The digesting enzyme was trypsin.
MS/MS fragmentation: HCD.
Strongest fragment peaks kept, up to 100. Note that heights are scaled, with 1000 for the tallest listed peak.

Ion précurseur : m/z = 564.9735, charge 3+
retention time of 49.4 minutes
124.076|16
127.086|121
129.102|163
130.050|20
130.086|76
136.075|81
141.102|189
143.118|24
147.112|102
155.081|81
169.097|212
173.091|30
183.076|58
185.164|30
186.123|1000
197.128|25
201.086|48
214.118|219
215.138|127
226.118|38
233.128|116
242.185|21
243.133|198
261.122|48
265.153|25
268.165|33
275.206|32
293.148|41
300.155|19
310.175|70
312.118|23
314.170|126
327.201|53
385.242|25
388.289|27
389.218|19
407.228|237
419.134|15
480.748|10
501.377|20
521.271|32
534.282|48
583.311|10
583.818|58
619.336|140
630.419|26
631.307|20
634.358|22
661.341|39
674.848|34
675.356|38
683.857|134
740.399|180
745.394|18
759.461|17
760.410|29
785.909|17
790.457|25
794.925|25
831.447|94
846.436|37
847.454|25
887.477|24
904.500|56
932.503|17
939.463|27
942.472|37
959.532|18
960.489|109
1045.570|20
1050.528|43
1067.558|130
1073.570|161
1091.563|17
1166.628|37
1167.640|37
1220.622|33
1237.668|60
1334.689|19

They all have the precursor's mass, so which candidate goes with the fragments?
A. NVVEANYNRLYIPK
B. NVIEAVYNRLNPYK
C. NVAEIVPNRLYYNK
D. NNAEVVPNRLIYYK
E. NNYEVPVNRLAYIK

Option B. Matched b and y ions per candidate: 3 for A, 17 for B, 7 for C, 2 for D and 1 for E.

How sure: 99%
Peak identities: [(147.112, "y1 +K"), (310.175, "y2 +Y"), (407.228, "y3 +P"), (521.271, "y4 +N"), (634.358, "y5 +L"), (790.457, "y6 +R"), (904.500, "y7 +N"), (1067.558, "y8 +Y"), (534.282, "y8++"), (1166.628, "y9 +V"), (583.818, "y9++"), (1237.668, "y10 +A"), (619.336, "y10++"), (683.857, "y11++ +E"), (740.399, "y12++ +I"), (214.118, "b2 +NV"), (327.201, "b3 +I"), (129.102, "y1-H2O"), (130.086, "y1-NH3"), (293.148, "y2-NH3"), (389.218, "y3-H2O"), (887.477, "y7-NH3"), (1050.528, "y8-NH3"), (674.848, "y11-H2O++"), (186.123, "a2"), (173.091, "int EA-CO"), (183.076, "int EA-H2O"), (201.086, "int EA"), (215.138, "int IE-CO"), (233.128, "int PY-CO"), (243.133, "int IE"), (261.122, "int PY"), (300.155, "int EAV"), (314.170, "int IEA"), (136.075, "immonium Y"), (675.356, "y11-H2O++ 13C"), (1167.640, "y9 13C")]